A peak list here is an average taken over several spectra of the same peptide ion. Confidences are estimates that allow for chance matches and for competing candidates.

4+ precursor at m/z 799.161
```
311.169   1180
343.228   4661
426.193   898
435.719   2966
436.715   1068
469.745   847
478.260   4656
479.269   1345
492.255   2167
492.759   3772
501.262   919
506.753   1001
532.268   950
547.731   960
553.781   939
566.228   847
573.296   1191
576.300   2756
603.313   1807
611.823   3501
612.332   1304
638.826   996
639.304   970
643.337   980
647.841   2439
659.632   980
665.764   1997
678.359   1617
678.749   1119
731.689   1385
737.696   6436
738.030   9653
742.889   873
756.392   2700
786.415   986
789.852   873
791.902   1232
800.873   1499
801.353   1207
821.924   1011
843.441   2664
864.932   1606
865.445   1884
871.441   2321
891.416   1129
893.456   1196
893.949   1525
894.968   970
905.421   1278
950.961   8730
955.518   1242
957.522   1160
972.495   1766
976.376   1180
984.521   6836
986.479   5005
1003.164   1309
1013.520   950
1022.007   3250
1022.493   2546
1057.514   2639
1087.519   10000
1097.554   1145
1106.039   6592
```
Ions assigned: 343.228 y3 +PVK, 678.359 y12^2, 742.889 y13^2 +E, 821.924 y15^2 +AS, 865.445 y16^2 +S, 893.949 y17^2 +G, 950.961 y18^2 +N, 986.479 y19^2 +A, 1022.007 y20^2 +A, 1057.514 y21^2 +A, 1106.039 y22^2 +P, 737.696 y22^3, 756.392 b7, 435.719 b8^2 +N, 492.255 b9^2 +L, 576.300 b11^2 +PA, 611.823 b12^2 +A, 532.268 b10-17^2, 603.313 b12-17^2, 638.826 b13-17^2, 311.169 internal PAAA, 612.332 b12^2 isotope, 738.030 y22^3 isotope, 1022.493 y20^2 isotope
Top hit: TSSVRPQNLPAAANGSASERPLAQ[+0.9840]SPFDPVK (0.60) / TSSVRPQNLPAAAN[+0.9840]GSASERPLAQSPFDPVK (0.25)

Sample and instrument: Sample origin: Zea mays. Fragmentation used: CID.